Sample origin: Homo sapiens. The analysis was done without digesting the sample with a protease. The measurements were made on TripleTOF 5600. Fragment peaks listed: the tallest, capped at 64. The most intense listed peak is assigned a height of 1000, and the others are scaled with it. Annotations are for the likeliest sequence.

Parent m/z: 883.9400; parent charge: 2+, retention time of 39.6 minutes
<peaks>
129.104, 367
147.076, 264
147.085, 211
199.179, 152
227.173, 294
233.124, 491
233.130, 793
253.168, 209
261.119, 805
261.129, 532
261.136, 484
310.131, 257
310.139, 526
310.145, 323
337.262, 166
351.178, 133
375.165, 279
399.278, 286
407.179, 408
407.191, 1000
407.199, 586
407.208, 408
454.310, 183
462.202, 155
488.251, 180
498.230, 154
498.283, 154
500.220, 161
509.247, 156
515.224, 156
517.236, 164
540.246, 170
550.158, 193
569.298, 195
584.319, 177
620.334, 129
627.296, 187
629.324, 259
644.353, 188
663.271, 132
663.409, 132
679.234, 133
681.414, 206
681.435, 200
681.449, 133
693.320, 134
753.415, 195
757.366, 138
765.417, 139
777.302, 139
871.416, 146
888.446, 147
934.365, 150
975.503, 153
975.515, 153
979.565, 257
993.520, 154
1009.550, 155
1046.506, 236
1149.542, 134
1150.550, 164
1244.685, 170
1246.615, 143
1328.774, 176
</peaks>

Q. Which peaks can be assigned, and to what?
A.
147.076: y1 +Q
310.139: y2 +Y
407.191: y3 +P
227.173: b2 +II
888.446: b8
1150.550: b10 +DF
871.416: b8-NH3
199.179: a2

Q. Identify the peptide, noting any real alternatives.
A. IINIM[Oxidation]SAEDFPLPYQ
Confidence: near certain, 99%
Other candidates: nothing close

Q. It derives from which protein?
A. Epsilon-sarcoglycan (SGCE, O43556), residues 147 to 161.

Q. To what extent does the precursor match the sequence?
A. The calculated m/z is 883.9371, so the error is +3.3 ppm.

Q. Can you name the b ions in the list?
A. b2, b8 and b10.